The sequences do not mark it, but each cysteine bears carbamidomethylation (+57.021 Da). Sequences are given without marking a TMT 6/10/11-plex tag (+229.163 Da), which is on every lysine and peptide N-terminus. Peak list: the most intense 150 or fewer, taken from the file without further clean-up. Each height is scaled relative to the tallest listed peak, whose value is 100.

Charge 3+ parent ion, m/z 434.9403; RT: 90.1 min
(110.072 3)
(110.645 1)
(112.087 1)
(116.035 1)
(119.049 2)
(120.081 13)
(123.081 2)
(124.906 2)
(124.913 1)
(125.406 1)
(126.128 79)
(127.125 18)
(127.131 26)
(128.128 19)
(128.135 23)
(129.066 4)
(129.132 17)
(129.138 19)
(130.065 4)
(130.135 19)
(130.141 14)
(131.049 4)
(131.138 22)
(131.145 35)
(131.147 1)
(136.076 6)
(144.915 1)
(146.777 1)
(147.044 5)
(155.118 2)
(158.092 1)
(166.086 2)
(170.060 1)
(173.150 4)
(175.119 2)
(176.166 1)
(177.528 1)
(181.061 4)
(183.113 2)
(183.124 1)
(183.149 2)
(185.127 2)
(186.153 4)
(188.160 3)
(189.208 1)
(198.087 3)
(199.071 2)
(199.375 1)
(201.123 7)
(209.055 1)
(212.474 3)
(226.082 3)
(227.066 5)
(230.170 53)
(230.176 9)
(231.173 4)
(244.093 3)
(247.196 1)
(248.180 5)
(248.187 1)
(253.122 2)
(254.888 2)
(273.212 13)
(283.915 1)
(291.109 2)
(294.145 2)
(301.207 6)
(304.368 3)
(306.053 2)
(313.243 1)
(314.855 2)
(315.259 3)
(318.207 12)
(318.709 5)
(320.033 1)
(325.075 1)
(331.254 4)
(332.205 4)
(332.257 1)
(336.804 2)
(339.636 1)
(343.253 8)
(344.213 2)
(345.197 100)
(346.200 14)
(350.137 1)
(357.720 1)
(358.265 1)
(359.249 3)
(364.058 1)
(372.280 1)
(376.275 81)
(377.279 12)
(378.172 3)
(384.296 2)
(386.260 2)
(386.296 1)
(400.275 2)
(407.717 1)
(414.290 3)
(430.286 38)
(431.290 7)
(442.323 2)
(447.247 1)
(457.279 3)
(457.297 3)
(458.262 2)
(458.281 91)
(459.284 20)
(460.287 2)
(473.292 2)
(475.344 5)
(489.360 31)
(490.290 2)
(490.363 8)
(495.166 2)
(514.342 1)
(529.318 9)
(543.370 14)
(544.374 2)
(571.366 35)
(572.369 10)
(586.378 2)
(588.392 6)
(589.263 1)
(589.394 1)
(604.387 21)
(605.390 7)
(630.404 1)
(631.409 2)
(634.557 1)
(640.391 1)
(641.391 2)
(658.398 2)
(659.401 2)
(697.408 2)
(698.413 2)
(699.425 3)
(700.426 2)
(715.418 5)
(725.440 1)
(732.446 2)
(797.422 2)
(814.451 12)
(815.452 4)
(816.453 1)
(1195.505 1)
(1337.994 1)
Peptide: DLLQDLK
Assignment confidence: 95%
Mods: only the fixed ones; Calculated mass: 1301.7960 Da; Error: +2.3 ppm; Matched intensity: 76%; Bonds covered: 6 of 6; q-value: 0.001; Precursor neutral mass: 1301.799 Da; Residues the ladder does not order: none
Assignments:
- b1, 345.197
- b2, 458.281
- y1, 376.275
- tag reporter, 126.128
- tag ion, 230.170
- a2, 430.286
- tag reporter, 131.145
- b3, 571.366
- y2, 489.360
- tag reporter, 127.131
- tag reporter, 128.135
- tag reporter, 131.138
- y3, 604.387
- b2 13C, 459.284
- tag reporter, 128.128
- tag reporter, 130.135
- tag reporter, 129.138
- tag reporter, 127.125
- tag reporter, 129.132
- tag reporter, 130.141
- a3, 543.370
- b1 13C, 346.200
- b5, 814.451
- y1 13C, 377.279
- b3 13C, 572.369
- y2 13C, 490.363
- y3 13C, 605.390
- a2 13C, 431.290
- y4-NH3, 715.418
- tag ion 13C, 231.173
- b5 13C, 815.452
- b4, 699.425
- int QD, 244.093
- y1-NH3, 359.249
- y3-H2O, 586.378
- a3 13C, 544.374
- y4, 732.446
- b5-NH3, 797.422
- b4 13C, 700.426
- b2 13C2, 460.287
- y1-H2O, 358.265
- y4-H2O^2+, 357.720
- b5 13C2, 816.453
- tag reporter, 131.147

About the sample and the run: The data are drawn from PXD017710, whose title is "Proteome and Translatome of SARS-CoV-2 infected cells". Sample origin: Homo sapiens. Sample details: run type: fraction series; material: cells; fraction: 4. Digest: trypsin. Run on Q Exactive HF, fragmented with HCD.